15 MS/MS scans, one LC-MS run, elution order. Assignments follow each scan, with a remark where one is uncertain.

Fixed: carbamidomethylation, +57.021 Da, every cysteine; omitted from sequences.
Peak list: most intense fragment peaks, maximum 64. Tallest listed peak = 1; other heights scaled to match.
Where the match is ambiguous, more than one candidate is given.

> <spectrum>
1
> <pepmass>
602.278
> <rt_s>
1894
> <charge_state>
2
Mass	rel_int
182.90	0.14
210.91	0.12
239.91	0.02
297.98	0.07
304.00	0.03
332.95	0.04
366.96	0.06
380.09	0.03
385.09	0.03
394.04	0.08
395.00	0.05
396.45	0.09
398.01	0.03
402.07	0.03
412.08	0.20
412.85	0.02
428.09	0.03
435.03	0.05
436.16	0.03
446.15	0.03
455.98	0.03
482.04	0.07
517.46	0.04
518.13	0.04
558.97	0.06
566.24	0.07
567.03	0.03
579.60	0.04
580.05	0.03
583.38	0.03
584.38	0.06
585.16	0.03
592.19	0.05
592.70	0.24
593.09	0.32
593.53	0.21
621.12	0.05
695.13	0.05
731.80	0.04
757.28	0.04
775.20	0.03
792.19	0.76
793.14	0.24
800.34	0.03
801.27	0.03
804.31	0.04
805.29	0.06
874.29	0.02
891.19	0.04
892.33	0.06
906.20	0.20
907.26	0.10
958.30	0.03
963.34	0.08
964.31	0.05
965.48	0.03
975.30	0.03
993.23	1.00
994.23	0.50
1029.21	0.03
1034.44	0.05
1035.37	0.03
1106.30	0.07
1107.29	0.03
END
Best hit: PISNPEMMER
ID confidence: confident, 99%
Competing matches: none in contention
Modified residues: none
Molecular formula: C49H82N14O17S2
Matched intensity: 67%
Assignments:
a2: 182.90
b2: 210.91
b3: 297.98
y2: 304.00
b4-H2O: 394.04
y6 2+: 396.45
b4: 412.08
y3: 435.03
parent-H2O 2+: 593.09
b6-NH3: 621.12
y5: 695.13
y6-NH3: 775.20
y6: 792.19
y6 M+1: 793.14
y7: 906.20
y7 M+1: 907.26
y8-H2O: 975.30
y8: 993.23
y8 M+1: 994.23
b9: 1029.21
y9: 1106.30
y9 M+1: 1107.29

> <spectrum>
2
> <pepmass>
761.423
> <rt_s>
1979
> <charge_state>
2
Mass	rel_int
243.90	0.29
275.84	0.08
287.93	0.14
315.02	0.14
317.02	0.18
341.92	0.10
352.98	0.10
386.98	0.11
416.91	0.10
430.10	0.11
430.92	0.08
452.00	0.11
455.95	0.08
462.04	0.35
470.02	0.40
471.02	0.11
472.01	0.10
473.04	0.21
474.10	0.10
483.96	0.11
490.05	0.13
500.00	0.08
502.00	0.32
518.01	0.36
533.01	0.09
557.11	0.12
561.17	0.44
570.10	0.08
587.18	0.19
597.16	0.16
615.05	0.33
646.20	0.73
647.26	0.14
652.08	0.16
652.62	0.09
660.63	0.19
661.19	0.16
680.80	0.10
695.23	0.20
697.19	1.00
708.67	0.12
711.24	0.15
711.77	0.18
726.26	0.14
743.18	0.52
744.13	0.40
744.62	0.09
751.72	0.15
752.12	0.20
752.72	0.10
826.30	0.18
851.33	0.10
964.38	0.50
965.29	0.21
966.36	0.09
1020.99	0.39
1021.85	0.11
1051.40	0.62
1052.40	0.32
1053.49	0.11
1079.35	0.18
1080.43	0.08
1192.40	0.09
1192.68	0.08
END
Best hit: VTQLDIRPQPPEK via the M+1 peak
ID confidence: confident, 99%
Competing matches: none in contention
Modified residues: none
Molecular formula: C67H113N19O21
Matched intensity: 28%
Assignments:
b8 2+: 462.04
y4: 470.02
y4 M+1: 471.02
b5: 557.11
y6: 695.23
y12 2+: 711.24
parent-H2O 2+: 751.72
b7: 826.30
y7: 851.33
y8: 964.38
y8 M+1: 965.29
b9: 1051.40
b9 M+1: 1052.40
y9: 1079.35
y9 M+1: 1080.43
y10: 1192.40

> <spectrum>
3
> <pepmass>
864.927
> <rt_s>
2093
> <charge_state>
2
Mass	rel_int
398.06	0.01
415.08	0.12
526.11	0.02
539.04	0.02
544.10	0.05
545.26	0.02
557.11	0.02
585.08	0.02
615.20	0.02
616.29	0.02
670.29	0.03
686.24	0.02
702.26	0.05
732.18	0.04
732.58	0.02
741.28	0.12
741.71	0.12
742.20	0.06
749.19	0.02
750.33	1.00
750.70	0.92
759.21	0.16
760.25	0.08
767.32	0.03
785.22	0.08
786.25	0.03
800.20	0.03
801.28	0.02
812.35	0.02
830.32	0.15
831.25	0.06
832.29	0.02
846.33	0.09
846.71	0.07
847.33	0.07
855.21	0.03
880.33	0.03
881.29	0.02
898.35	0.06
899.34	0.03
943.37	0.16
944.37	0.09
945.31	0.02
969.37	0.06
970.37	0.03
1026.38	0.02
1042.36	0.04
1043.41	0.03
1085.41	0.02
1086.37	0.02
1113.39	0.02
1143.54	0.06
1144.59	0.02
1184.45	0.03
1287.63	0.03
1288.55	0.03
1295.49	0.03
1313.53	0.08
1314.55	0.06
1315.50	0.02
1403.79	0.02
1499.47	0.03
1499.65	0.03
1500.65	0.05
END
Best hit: VEPDGSTVIAGSAEPNGK via the M+1 peak
ID confidence: confident, 99%
Competing matches: none in contention
Modified residues: none
Molecular formula: C72H118N20O29
Matched intensity: 63%
Assignments:
y4-NH3: 398.06
y4: 415.08
y5-H2O: 526.11
y5: 544.10
y5 M+1: 545.26
a6: 557.11
y6: 615.20
b7: 686.24
y7: 702.26
y8-H2O or y16-H2O 2+: 741.28
y16 2+: 750.33
y8: 759.21
y8 M+1: 760.25
b8-H2O: 767.32
b8: 785.22
b8 M+1: 786.25
y9-H2O: 812.35
y9: 830.32
y9 M+1: 831.25
b9-H2O: 880.33
b9: 898.35
b9 M+1: 899.34
y10: 943.37
y10 M+1: 944.37
b10: 969.37
b10 M+1: 970.37
b11: 1026.38
y11: 1042.36
y11 M+1: 1043.41
a12: 1085.41
b12: 1113.39
y12: 1143.54
y12 M+1: 1144.59
b13: 1184.45
y14: 1287.63
y14 M+1: 1288.55
b14-H2O: 1295.49
b14: 1313.53
b14 M+1: 1314.55
y16: 1499.65

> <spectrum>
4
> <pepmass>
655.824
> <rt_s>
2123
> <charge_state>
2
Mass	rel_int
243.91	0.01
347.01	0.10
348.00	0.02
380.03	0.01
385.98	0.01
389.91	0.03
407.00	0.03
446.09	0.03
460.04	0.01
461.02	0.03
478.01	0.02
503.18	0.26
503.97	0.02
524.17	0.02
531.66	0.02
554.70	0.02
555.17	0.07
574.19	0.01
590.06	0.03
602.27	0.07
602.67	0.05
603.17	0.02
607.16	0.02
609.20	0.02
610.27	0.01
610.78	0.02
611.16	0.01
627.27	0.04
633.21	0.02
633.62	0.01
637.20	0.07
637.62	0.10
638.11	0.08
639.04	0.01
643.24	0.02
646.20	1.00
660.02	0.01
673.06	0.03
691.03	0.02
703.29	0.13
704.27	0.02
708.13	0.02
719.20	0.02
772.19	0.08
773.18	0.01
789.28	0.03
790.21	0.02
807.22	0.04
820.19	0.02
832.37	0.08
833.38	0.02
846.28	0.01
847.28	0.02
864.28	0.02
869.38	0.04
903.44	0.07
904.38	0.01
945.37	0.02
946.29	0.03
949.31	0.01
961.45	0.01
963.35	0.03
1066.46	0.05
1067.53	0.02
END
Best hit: QDYAETVGVTAR via the M+1 peak
ID confidence: confident, 99%
Competing matches: none in contention
Modified residues: none
Molecular formula: C55H88N16O21
Matched intensity: 67%
Assignments:
y3: 347.01
b3-NH3: 389.91
b3: 407.00
y4: 446.09
b4-NH3: 461.02
y5: 503.18
b5-NH3: 590.06
y6: 602.27
b5: 607.16
parent-H2O 2+: 646.20
y7: 703.29
y7 M+1: 704.27
b7-H2O: 789.28
b7: 807.22
y8: 832.37
y8 M+1: 833.38
b8-NH3: 847.28
y9: 903.44
y9 M+1: 904.38
b9-H2O: 945.37
b9-NH3: 946.29
b9: 963.35
y10: 1066.46
y10 M+1: 1067.53

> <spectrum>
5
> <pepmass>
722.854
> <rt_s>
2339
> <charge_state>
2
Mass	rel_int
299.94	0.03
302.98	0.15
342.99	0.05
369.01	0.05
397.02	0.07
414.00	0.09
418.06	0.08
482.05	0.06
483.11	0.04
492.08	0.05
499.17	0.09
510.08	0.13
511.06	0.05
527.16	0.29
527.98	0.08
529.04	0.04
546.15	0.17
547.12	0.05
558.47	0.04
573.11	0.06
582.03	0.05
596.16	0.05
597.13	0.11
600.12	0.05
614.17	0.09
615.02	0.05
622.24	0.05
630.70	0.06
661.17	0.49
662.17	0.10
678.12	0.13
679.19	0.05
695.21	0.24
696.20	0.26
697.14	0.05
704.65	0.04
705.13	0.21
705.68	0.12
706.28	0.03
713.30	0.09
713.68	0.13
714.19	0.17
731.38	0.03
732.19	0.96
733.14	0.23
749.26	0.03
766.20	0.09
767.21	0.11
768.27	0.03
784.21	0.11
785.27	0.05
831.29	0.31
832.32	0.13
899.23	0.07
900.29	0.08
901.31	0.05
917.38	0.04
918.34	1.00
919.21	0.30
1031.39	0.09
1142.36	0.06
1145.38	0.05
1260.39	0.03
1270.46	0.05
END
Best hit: ALDNLSVAN[Deamidated]QDQR
ID confidence: fairly confident, 95%
Competing matches: none in contention
Modified residues: deamidation on N9
Molecular formula: C58H97N19O24
Matched intensity: 83%
Assignments:
b3: 299.94
y2: 302.98
b4-NH3: 397.02
b4: 414.00
y3: 418.06
a5: 499.17
b5-NH3: 510.08
b5-NH3 M+1: 511.06
b5: 527.16
b5 M+1: 527.98
y4: 546.15
y4 M+1: 547.12
y10 2+: 573.11
b6-H2O: 596.16
b6-NH3: 597.13
b6: 614.17
b6 M+1: 615.02
y11 2+: 630.70
y5: 661.17
y5 M+1: 662.17
b7-H2O: 695.21
b7-NH3: 696.20
b7-NH3 M+1: 697.14
b7: 713.30
parent-H2O 2+: 713.68
y6: 732.19
y6 M+1: 733.14
b8-H2O: 766.20
b8-NH3: 767.21
b8-NH3 M+1: 768.27
b8: 784.21
b8 M+1: 785.27
y7: 831.29
y7 M+1: 832.32
b9: 899.23
y8-H2O: 900.29
y8: 918.34
y8 M+1: 919.21
y9: 1031.39
b11: 1142.36
y10: 1145.38
y11: 1260.39
b12: 1270.46

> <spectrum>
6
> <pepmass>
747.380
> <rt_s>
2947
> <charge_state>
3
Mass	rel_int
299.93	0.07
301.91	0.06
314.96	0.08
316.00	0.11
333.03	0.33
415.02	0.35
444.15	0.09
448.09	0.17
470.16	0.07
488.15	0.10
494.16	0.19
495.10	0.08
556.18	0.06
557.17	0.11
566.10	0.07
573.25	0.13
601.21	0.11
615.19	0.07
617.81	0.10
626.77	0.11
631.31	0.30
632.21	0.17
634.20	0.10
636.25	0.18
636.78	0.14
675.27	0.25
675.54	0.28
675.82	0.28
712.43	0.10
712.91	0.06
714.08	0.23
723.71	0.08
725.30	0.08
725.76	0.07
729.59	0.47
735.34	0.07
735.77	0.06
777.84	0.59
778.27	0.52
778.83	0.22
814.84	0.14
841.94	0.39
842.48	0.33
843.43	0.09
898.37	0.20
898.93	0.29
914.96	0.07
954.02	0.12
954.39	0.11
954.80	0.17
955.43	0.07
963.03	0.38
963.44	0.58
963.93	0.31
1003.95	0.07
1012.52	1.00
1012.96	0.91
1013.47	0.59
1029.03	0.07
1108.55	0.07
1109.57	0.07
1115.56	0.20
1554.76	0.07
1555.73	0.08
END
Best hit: SQVEIKPGEYGGSYLHYGVR via the M+1 peak
ID confidence: fairly confident, 90%
Competing matches: none in contention
Modified residues: none
Molecular formula: C101H151N27O31
Matched intensity: 39%
Assignments:
b3: 314.96
b4: 444.15
y4: 494.16
y4 M+1: 495.10
b5: 557.17
b10 2+: 566.10
y5: 631.31
y11 2+: 636.25
y18 3+: 675.54
y13 2+: 729.59
y14 2+: 777.84
y15 2+: 841.94
y16 2+: 898.93
y17-H2O 2+: 954.02
b17 2+ or y17-NH3 2+: 954.80
y17 2+: 963.44
y18 2+: 1012.52
y10: 1108.55
y14: 1554.76

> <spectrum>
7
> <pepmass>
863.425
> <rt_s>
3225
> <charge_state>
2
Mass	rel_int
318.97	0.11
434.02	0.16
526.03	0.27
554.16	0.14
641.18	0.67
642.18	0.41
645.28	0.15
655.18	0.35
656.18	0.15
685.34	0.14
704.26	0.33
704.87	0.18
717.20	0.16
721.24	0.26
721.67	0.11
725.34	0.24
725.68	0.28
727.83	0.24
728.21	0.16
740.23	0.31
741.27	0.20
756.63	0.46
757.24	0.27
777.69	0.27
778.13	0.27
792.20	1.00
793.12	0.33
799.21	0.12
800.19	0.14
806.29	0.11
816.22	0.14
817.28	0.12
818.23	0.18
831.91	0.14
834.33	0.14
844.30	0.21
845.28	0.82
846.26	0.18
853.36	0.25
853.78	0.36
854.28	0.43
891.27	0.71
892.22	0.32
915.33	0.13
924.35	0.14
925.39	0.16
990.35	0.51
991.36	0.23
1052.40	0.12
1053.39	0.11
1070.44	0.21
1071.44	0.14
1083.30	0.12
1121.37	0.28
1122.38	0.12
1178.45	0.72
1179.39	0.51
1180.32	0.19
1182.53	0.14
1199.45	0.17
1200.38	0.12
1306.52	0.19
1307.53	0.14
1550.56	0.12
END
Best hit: GLFTQGMVVHETYSR via the M+1 peak
ID confidence: confident, 99%
Competing matches: none in contention
Modified residues: none
Molecular formula: C76H117N21O23S
Matched intensity: 50%
Assignments:
y4: 526.03
y5: 655.18
y5 M+1: 656.18
y12 2+: 704.26
b7-H2O: 717.20
y13 2+: 777.69
y6: 792.20
y6 M+1: 793.12
a8: 806.29
b8-H2O: 816.22
b8: 834.33
parent-H2O 2+: 853.78
y7: 891.27
y7 M+1: 892.22
b9-H2O: 915.33
y8: 990.35
y8 M+1: 991.36
b10-H2O: 1052.40
b10: 1070.44
b10 M+1: 1071.44
y9: 1121.37
y9 M+1: 1122.38
y10: 1178.45
y10 M+1: 1179.39
b11: 1199.45
b11 M+1: 1200.38
y11: 1306.52
y11 M+1: 1307.53
b14: 1550.56

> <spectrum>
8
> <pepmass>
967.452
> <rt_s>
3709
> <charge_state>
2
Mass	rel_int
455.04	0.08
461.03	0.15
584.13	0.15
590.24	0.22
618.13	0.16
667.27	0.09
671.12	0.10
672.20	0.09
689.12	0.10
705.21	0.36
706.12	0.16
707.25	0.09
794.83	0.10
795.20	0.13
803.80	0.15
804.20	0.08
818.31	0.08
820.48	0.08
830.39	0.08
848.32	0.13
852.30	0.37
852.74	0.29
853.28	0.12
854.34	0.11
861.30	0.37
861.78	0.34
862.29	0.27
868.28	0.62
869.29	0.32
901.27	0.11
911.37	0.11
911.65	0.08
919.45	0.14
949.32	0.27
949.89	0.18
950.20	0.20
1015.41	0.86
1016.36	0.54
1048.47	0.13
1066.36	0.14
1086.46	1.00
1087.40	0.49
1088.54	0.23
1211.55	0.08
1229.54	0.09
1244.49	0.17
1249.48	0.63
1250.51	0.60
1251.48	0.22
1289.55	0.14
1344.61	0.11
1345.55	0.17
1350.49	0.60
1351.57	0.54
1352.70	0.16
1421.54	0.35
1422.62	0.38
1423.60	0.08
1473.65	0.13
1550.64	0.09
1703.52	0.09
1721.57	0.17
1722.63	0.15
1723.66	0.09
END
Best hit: LVN[Deamidated]GQATYAFYDEGTAGR
ID confidence: fairly confident, 90%
Competing matches: LVNGQ[Deamidated]ATYAFYDEGTAGR, doubtful, 10%
The fragments leave the site open.
Modified residues: deamidation on N3
Molecular formula: C85H124N22O30
Matched intensity: 69%
Assignments for the first candidate:
y5: 461.03
b6: 584.13
y6: 590.24
b7-H2O: 667.27
y7: 705.21
y7 M+1: 706.12
y15 2+: 803.80
a8: 820.48
b8-H2O: 830.39
b8: 848.32
y16 2+: 861.30
y8: 868.28
y8 M+1: 869.29
b9-H2O: 901.27
y17 2+: 911.37
b9: 919.45
y9: 1015.41
y9 M+1: 1016.36
b10-H2O: 1048.47
b10: 1066.36
y10: 1086.46
y10 M+1: 1087.40
b11-H2O: 1211.55
b11: 1229.54
y11: 1249.48
y11 M+1: 1250.51
b12: 1344.61
y12: 1350.49
y12 M+1: 1351.57
y13: 1421.54
y13 M+1: 1422.62
b13: 1473.65
y16: 1721.57
y16 M+1: 1722.63

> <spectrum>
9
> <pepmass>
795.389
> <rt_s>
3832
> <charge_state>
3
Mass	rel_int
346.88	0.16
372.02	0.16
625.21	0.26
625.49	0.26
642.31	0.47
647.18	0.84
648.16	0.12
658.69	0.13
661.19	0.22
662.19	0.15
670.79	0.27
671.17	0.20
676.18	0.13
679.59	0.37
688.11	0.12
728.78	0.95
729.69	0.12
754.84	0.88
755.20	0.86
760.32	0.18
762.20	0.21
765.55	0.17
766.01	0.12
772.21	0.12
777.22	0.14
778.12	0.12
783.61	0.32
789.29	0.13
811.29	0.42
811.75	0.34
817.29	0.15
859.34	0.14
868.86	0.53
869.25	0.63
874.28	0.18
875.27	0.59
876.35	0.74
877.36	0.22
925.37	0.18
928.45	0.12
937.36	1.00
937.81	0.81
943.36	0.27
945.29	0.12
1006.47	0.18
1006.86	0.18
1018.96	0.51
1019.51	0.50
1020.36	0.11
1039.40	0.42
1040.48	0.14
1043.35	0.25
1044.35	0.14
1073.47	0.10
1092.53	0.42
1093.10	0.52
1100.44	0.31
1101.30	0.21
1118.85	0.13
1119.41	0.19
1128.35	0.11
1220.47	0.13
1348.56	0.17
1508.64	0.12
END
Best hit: AQFYHDLPAGPFYSFNRPGAK via the M+1 peak
ID confidence: confident, 99%
Competing matches: none in contention
Modified residues: none
Molecular formula: C113H155N29O29
Matched intensity: 59%
Assignments:
y4: 372.02
y17 3+: 625.49
y6: 642.31
b5: 647.18
b5 M+1: 648.16
y12 2+: 670.79
y18 3+: 679.59
y19 3+: 728.78
y14 2+: 754.84
b6: 762.20
y7: 789.29
y15 2+: 811.29
y8-NH3: 859.34
y16 2+: 869.25
b7: 875.27
y8: 876.35
y8 M+1: 877.36
b16 2+ or y17-H2O 2+: 928.45
y17 2+: 937.36
b17 2+: 1006.86
y18 2+: 1018.96
y9: 1039.40
y9 M+1: 1040.48
b9: 1043.35
b9 M+1: 1044.35
y19 2+: 1092.53
b10: 1100.44
b10 M+1: 1101.30
b20 2+: 1119.41
y14: 1508.64

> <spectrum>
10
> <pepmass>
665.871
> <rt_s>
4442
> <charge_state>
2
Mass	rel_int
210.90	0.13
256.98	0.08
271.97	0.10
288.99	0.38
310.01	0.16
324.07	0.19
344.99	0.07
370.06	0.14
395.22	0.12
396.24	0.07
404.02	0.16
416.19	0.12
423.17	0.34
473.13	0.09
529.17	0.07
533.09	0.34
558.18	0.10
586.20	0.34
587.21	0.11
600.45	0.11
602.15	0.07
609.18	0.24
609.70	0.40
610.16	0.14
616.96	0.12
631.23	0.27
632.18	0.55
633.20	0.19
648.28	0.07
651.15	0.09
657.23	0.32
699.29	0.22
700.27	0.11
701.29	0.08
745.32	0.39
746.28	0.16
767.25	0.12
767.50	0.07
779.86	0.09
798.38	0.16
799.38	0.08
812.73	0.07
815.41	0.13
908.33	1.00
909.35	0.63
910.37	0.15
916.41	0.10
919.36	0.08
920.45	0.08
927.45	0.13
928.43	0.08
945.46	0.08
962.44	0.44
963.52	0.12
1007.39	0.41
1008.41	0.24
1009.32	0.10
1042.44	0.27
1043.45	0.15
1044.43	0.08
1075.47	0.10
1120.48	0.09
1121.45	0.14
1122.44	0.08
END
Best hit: LPIVYIVEN[Deamidated]NR
ID confidence: fairly confident, 95%
Competing matches: none in contention
Modified residues: deamidation on N9
Molecular formula: C61H99N15O18
Matched intensity: 65%
Assignments:
b2: 210.90
y2-NH3: 271.97
y2: 288.99
b3: 324.07
a4: 395.22
y3: 404.02
b4: 423.17
y4: 533.09
b5: 586.20
b5 M+1: 587.21
y10 2+: 609.70
y5: 632.18
y5 M+1: 633.20
parent-H2O 2+: 657.23
b6: 699.29
b6 M+1: 700.27
y6: 745.32
y6 M+1: 746.28
b7: 798.38
b7 M+1: 799.38
y7: 908.33
y7 M+1: 909.35
b8: 927.45
b8 M+1: 928.43
y8: 1007.39
y8 M+1: 1008.41
b9: 1042.44
b9 M+1: 1043.45
y9: 1120.48

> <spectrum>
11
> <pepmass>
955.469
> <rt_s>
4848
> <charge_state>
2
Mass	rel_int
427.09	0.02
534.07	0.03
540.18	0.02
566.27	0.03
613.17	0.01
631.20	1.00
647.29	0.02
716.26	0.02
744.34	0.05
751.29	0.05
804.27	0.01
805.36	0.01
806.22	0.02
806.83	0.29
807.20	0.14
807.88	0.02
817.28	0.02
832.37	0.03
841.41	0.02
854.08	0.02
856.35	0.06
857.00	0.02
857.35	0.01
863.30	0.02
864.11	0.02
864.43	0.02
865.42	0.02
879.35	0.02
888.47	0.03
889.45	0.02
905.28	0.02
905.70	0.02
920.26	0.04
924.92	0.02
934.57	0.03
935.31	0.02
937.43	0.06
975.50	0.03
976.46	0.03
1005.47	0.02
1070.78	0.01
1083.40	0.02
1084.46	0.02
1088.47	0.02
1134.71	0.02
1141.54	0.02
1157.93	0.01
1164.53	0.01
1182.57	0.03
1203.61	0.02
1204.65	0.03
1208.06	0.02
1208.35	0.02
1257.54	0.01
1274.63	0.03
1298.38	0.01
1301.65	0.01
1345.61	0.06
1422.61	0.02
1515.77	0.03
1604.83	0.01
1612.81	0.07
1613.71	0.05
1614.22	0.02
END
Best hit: FVMEGAADIAQETGLATGK via the M+1 peak
ID confidence: fairly confident, 90%
Competing matches: TPVPGLYVNCGWGTGGFK, doubtful, 5%
More than one peptide fits the precursor and some of the fragments.
Modified residues: none
Molecular formula: C82H133N21O29S
Matched intensity: 4%
Assignments for the first candidate:
b9: 934.57
y10: 975.50
y13: 1274.63
b15-H2O: 1515.77

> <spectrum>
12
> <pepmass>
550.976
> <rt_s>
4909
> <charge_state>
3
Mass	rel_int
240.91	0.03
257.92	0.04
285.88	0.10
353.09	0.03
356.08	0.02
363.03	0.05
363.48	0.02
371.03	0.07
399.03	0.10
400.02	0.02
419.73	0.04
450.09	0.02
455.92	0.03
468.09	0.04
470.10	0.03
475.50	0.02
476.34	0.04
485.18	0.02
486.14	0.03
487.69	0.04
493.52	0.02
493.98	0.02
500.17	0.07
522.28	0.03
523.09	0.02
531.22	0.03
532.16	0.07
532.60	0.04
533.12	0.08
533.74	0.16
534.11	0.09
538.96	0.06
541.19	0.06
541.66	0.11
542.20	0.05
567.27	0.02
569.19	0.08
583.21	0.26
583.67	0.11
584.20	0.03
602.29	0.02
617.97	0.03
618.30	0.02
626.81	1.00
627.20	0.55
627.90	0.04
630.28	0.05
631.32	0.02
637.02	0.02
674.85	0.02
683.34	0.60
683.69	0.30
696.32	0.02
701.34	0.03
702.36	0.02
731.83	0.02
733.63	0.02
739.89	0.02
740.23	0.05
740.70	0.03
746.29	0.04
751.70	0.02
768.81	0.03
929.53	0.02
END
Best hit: N[Deamidated]GLLSVDLIRPEPAR
ID confidence: fairly confident, 95%
Competing matches: none in contention
Modified residues: deamidation on N1
Molecular formula: C72H123N21O23
Matched intensity: 50%
Assignments:
a3: 257.92
b3: 285.88
b4: 399.03
b4 M+1: 400.02
y7 2+: 419.73
y8 2+: 476.34
b5: 486.14
y9 2+: 533.74
b10 2+: 541.66
y5: 569.19
y10 2+: 583.21
y11 2+: 626.81
y12 2+: 683.34
y13 2+: 739.89

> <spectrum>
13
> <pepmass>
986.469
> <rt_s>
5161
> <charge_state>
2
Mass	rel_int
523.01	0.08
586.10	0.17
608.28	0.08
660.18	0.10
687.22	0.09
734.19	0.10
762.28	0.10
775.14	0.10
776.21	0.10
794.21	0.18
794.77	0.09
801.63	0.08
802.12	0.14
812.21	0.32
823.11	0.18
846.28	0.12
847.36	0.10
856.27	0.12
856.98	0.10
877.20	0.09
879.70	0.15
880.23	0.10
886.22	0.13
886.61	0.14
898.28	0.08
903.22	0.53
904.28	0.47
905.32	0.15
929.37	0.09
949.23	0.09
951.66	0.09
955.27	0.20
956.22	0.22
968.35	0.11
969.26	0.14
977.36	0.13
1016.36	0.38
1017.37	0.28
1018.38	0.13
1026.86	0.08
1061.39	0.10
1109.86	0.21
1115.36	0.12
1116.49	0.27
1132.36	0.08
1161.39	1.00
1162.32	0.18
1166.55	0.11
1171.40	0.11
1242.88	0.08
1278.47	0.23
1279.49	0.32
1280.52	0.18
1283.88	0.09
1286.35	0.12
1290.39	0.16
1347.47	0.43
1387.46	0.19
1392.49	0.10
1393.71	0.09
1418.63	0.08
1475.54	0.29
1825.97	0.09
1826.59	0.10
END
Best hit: GFDEMIYVLGADHGGYVK via the M+1 peak
ID confidence: confident, 99%
Competing matches: none in contention
Modified residues: none
Molecular formula: C90H131N21O27S
Matched intensity: 22%
Assignments:
y5: 523.01
y6: 660.18
y7: 775.14
y8: 846.28
b7: 856.27
y9-NH3: 886.22
y9: 903.22
b8: 955.27
y10: 1016.36
y10 M+1: 1017.37
y11: 1115.36
y12: 1278.47

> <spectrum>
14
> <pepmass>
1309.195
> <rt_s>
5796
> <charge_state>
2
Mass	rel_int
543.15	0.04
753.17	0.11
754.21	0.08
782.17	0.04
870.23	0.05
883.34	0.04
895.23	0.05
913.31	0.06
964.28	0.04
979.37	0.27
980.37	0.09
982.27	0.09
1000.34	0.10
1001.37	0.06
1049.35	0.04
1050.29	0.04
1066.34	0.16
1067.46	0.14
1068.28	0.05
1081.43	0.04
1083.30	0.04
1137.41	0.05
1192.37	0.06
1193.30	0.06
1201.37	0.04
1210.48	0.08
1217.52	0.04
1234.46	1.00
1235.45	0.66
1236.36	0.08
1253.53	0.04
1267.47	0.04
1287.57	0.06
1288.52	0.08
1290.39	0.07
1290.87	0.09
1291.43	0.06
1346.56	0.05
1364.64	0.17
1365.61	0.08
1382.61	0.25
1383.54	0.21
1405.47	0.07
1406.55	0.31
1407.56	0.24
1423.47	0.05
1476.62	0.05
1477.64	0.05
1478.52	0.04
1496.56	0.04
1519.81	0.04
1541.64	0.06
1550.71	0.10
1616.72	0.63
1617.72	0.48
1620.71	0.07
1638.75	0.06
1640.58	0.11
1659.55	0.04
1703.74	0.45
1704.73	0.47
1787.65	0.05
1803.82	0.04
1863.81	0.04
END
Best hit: LTELLDEVSPITAPASPEPLPSPSR via the M+1 peak
ID confidence: tentative, 45%
Competing matches: LTEILDEVSPITAPASPEPLPSPSR via the M+1 peak, tentative, 45%
Mass alone cannot separate the I and L versions.
Assignments for the first candidate:
y5: 543.15
y7: 753.17
b8-H2O: 895.23
b8: 913.31
y9: 979.37
y9 M+1: 980.37
b9-H2O: 982.27
b9: 1000.34
b9 M+1: 1001.37
y10-NH3: 1049.35
y10: 1066.34
y11: 1137.41
y23 2+: 1201.37
b11: 1210.48
y12-NH3: 1217.52
y12: 1234.46
y12 M+1: 1235.45
y13-H2O: 1287.57
y13-NH3: 1288.52
b13-H2O: 1364.64
b13-H2O M+1: 1365.61
b13: 1382.61
b13 M+1: 1383.54
y14: 1406.55
y14 M+1: 1407.56
b15: 1550.71
y16: 1616.72
y16 M+1: 1617.72
b16-NH3: 1620.71
y17: 1703.74
y17 M+1: 1704.73
b18: 1863.81

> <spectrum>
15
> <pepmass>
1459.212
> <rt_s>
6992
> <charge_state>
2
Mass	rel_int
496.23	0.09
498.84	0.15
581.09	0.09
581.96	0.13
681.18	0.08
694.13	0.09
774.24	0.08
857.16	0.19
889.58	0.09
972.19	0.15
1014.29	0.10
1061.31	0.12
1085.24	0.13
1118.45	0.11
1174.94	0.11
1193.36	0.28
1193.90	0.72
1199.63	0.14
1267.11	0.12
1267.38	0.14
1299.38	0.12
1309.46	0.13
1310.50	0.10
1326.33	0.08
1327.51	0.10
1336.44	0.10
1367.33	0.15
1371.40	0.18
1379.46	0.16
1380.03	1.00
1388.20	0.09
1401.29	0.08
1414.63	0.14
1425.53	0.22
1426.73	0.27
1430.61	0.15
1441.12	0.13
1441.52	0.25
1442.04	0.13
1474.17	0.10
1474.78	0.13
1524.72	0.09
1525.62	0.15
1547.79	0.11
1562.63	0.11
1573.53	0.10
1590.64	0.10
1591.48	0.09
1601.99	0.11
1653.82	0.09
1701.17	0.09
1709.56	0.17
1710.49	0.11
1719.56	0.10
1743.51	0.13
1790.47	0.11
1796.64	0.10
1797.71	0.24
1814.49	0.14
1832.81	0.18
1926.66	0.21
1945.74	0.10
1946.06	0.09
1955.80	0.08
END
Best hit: GTPQFPQCGFSGQVVQ[Deamidated]ILDYIGVDYK
ID confidence: leaning, 70%
Competing matches: GTPQFPQCGFSGQ[Deamidated]VVQILDYIGVDYK, doubtful, 15%; anything else, doubtful, 15%
Assignments for the first candidate:
y5: 581.09
y6: 694.13
y7: 857.16
y8: 972.19
y9: 1085.24
y21 2+: 1193.90
y22 2+: 1267.38
y11-H2O: 1309.46
y11-H2O M+1: 1310.50
y11: 1327.51
y24 2+: 1380.03
y12: 1426.73
y25 2+: 1430.61
y13: 1525.62
b15-NH3: 1573.53
b15: 1590.64
b15 M+1: 1591.48
y14: 1653.82
b16: 1719.56
y16: 1797.71
b17: 1832.81
b18: 1945.74

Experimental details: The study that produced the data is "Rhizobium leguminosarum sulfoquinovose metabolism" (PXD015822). The sample under study is from Rhizobium cf. leguminosarum. The peptides result from digestion with trypsin. Data were collected with CID fragmentation on LTQ Orbitrap Elite. Fragment tolerance: 0.5 m/z.